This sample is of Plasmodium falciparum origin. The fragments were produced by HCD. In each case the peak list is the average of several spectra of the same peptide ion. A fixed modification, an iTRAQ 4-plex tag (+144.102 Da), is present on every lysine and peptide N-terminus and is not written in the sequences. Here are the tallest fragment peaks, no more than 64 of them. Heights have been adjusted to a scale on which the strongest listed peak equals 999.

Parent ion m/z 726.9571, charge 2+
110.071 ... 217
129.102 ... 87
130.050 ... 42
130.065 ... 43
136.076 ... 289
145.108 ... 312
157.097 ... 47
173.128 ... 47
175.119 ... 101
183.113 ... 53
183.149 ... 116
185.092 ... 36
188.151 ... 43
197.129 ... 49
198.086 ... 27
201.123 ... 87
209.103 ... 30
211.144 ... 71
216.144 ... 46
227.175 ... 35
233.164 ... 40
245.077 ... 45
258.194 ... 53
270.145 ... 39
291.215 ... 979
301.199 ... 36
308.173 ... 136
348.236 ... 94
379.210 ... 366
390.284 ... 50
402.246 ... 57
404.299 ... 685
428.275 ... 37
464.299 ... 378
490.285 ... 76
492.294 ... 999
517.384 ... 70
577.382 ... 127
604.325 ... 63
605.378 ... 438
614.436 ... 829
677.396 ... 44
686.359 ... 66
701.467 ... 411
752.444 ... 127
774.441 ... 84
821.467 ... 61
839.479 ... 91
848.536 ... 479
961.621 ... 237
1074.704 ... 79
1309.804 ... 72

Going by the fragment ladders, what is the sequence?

Precursor m/z = 726.9571, charge = 2+, neutral mass = 1451.900 Da.

y ladder, read from the C-terminal end, beginning with water plus a proton (19.018):
y1 291.215: +272.197 = K(+144.10)
y2 404.299: +113.084 = L/I
y3 517.384: +113.085 = L/I
y4 614.436: +97.052 = P
y5 701.467: +87.031 = S
y6 848.536: +147.069 = F
y7 961.621: +113.085 = L/I
y8 1074.704: +113.083 = L/I
From the last y ion to the intact peptide (MH+): 378.20 = a gap that may be A + Y, or F + S, or H + P, after taking off the terminal +144.10 (this step gives no order)

With a proton (1.007) as the starting point, the b ladder from the N-terminus reads:
b1 308.173: +307.166 = Y with the terminal +144.10
b2 379.210: +71.037 = A
b3 492.294: +113.084 = L/I
b4 605.378: +113.084 = L/I
b5 752.444: +147.066 = F
b6 839.479: +87.035 = S

Calculated mass 1451.900 Da; matched peptide YALIFSPILK. Caveat: nothing in these steps tells L from I.

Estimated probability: 99%
Assignments:
  136.08 imm Y
  145.11 intact tag
  157.10 int SP-CO
  183.15 int PI-CO
  185.09 int SP
  211.14 int PI
  227.18 int LI
  291.22 y1
  308.17 b1
  379.21 b2
  404.30 y2
  464.30 a3
  492.29 b3
  517.38 y3
  577.38 a4
  605.38 b4
  614.44 y4
  701.47 y5
  752.44 b5
  821.47 b6-H2O
  839.48 b6
  848.54 y6
  961.62 y7
  1074.70 y8